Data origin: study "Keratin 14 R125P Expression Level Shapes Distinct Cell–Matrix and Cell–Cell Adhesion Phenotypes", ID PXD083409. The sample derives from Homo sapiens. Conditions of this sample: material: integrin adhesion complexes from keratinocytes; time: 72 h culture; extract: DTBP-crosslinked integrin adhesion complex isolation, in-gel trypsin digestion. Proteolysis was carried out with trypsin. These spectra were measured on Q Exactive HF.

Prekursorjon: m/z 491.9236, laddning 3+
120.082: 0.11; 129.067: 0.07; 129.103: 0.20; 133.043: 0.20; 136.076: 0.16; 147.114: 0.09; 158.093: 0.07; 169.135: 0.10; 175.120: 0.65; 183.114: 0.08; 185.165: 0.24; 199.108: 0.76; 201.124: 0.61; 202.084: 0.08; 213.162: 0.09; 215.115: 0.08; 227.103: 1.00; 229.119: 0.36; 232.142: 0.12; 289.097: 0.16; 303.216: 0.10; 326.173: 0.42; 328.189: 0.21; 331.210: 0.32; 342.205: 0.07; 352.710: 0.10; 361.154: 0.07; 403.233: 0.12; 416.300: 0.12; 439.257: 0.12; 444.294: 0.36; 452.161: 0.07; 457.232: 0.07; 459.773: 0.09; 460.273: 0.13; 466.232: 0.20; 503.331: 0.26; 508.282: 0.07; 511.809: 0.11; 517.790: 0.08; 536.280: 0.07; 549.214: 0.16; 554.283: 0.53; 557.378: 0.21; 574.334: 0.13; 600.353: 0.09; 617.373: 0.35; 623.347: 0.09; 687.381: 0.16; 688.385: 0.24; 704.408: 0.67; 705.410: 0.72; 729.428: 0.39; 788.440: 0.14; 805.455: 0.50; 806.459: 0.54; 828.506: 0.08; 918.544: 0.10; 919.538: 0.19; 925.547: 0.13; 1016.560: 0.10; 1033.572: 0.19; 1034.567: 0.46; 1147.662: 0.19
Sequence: GAC[Carbamidomethyl]YPPVGDLLVGR (confident, 99%)
Calculated monoisotopic mass: 1472.7446 Da; Share of listed intensity explained: 24%; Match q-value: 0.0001; Taxon: Homo sapiens; Measured neutral mass: 1472.749 Da
Ions assigned: {"129.07": "b2", "133.04": "imm C(cam)", "136.08": "imm Y", "158.09": "y1-NH3", "175.12": "y1", "215.12": "y2-NH3", "232.14": "y2", "289.10": "b3", "331.21": "y3", "342.21": "internal DLL", "444.29": "y4", "452.16": "b4", "466.23": "internal PPVGD", "511.81": "y10++", "549.21": "b5", "557.38": "y5", "729.43": "y7", "925.55": "y9"}